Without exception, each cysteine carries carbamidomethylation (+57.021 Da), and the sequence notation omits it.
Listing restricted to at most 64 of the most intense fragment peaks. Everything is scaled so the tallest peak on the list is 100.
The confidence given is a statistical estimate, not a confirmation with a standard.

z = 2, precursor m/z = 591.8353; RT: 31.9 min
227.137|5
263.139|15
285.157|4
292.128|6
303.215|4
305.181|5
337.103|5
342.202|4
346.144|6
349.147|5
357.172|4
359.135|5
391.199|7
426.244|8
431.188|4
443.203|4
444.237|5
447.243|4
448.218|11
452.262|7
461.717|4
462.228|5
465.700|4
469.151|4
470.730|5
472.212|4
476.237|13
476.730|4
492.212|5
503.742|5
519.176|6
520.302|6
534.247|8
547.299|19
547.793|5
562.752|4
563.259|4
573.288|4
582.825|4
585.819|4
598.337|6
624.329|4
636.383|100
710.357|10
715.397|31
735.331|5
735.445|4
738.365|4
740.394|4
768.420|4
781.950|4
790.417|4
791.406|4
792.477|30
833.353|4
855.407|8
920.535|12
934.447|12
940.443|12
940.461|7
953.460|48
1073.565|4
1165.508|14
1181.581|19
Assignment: VYQGVPLPGPR
ID confidence: 99%
Elemental formula: C55H87N15O14
Theoretical neutral mass: 1181.6557 Da
Share of listed intensity explained: 36%
Cleavages seen: 5 of 10
Protein match: Dioxygenase (CCNA_00815, A0A0H3C6L9)
Taxon: Caulobacter vibrioides
Precursor neutral mass: 1181.656 Da
Residues whose order the peaks leave open: V1-Y2, P6-L7, P8-R11
Peak assignments: y4 = 426.24 | y6 = 636.38 | y7 = 735.45 | y8 = 792.48 | y9 = 920.54 | b2 = 263.14 | b3 = 391.20 | b4 = 448.22 | y9-NH3++ = 452.26 | b4-NH3 = 431.19 | b7-NH3 = 740.39 | prec-H2O++ = 582.83 | internal QGV = 285.16

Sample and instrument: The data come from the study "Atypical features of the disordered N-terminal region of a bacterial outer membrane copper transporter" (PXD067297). Origin (species): Caulobacter vibrioides NA1000. Recorded for this sample: strain: NA1000; medium: PYE. Proteins were digested with trypsin. These spectra were measured on timsTOF Pro.